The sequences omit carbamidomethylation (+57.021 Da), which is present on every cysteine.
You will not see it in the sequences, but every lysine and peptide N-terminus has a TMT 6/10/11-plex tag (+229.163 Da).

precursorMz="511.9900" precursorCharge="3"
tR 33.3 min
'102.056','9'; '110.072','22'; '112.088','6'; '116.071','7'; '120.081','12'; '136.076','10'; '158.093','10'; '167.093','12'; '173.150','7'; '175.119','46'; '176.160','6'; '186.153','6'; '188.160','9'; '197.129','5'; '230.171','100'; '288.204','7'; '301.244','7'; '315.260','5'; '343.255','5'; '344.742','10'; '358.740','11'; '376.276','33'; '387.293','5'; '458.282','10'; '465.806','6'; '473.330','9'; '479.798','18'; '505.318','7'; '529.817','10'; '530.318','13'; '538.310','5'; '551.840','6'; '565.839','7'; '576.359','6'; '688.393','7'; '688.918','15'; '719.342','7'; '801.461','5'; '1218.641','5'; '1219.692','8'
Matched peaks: whole tag = 230.171 | y1 = 376.276 | b4++ = 479.798 | b2++ = 358.740 | immonium E = 102.056 | y2 = 505.318 | y3 = 576.359 | y5-NH3 = 801.461
Leading candidate: KQ(deam)LEAEK
Chance of being right: 0.55
Runners-up: LKEEAEK, probability 0.30; EKIEAEK, probability 0.10
Observed mass: 1532.948 Da

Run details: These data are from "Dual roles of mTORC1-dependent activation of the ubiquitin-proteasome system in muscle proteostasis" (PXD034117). Organism of origin: Mus musculus. Conditions of this sample: material: skeletal muscle. Enzyme used for proteolysis: trypsin. Source instrument: Q Exactive HF.